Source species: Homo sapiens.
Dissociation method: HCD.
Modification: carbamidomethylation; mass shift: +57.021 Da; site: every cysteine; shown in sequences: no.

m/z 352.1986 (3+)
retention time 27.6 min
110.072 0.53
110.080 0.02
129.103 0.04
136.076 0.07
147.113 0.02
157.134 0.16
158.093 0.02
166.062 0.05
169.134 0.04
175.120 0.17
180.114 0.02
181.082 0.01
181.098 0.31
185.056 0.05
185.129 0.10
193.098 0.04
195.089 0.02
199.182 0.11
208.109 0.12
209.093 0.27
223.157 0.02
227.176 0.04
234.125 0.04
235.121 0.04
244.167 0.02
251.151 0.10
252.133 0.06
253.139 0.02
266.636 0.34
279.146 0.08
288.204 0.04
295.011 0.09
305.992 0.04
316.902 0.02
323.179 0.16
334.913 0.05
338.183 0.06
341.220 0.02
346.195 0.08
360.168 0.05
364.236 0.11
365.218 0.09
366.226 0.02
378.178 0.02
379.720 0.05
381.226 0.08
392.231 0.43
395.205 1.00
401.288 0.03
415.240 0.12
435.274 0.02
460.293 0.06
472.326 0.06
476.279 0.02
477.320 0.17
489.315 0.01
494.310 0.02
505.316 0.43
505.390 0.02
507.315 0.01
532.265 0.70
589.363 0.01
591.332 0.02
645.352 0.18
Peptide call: QPALIHGYR (prob. 99%)
PTMs: none; Chemical formula: C48H75N15O12; Theoretical neutral mass: 1053.5720 Da; Precursor mass error: +1.9 ppm; Share of listed intensity explained: 76%; Cleavages seen: 7 of 8; Neutral mass: 1053.574 Da; Stretches of unproven order: Q1-P2
Ion assignments: 395.21 (y3); 532.27 (y4); 110.07 (imm H); 505.32 (b5-18); 392.23 (b4-18); 266.64 (y4^2); 209.09 (b2-17); 645.35 (y5); 175.12 (y1); 157.13 (internal AL-28); 323.18 (y5^2); 415.24 (y7^2); 208.11 (b2-18); 364.24 (internal LIH); 199.18 (internal LI-28); 251.15 (internal IH); 185.13 (internal AL); 279.15 (b3-18); 346.20 (precursor-18^3); 136.08 (imm Y); 338.18 (y2); 379.72 (y6^2); 227.18 (internal LI); 158.09 (y1-17); 378.18 (y3-17); 223.16 (internal IH-28); 195.09 (internal HG); 435.27 (internal ALIH)